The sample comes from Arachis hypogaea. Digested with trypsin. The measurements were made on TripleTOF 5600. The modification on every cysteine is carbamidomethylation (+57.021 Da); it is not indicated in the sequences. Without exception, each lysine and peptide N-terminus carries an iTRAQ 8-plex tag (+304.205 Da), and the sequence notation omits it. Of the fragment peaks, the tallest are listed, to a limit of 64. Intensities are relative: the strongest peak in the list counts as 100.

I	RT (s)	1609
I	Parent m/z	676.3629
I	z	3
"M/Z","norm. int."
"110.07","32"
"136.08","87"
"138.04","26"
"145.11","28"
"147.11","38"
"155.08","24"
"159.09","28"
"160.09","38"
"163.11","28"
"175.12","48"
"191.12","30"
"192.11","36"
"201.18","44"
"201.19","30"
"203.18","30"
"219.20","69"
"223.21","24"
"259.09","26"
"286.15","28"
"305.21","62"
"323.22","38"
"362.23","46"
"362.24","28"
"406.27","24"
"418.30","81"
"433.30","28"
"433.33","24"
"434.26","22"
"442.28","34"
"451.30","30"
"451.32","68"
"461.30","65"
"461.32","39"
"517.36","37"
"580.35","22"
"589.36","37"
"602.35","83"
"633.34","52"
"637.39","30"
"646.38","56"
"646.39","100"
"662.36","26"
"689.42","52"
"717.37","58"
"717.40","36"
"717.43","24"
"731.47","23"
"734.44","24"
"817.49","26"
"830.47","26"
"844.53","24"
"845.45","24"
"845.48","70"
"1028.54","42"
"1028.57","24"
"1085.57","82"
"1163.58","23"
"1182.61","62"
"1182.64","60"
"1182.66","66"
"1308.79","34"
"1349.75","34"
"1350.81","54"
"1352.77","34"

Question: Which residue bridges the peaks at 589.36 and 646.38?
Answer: The step is 57.02; glycine (G) has residue mass 57.02 and matches it.

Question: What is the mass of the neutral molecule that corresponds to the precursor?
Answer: M = (m/z − 1.00728) × 3 = 2026.067 Da.

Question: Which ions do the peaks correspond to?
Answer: 175.12 = y1 +R, 602.35 = y4 +WIQ, 717.37 = y5 +D, 1028.54 = y8 +PTL, 1085.57 = y9 +G, 1182.64 = y10 +P, 461.30 = b2 +GV, 589.36 = b3 +Q, 646.38 = b4 +G, 845.48 = b6 +AQ, 286.15 = y2-NH3, 817.49 = a6, 159.09 = Imm-W, 305.21 = intact tag

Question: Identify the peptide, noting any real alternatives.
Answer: GVQGAQPGPTLDWIQR (confidence 0.99)

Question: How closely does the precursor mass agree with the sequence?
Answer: Calculation gives m/z 676.3707, hence an error of -11.5 ppm.

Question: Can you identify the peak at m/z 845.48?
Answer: m/z 845.48 is assigned as b6, that is, the first 6 residues (GVQGAQ), charge 1+.

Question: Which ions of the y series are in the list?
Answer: y1, y4, y5, y8, y9 and y10.

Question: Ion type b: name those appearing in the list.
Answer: b2, b3, b4 and b6.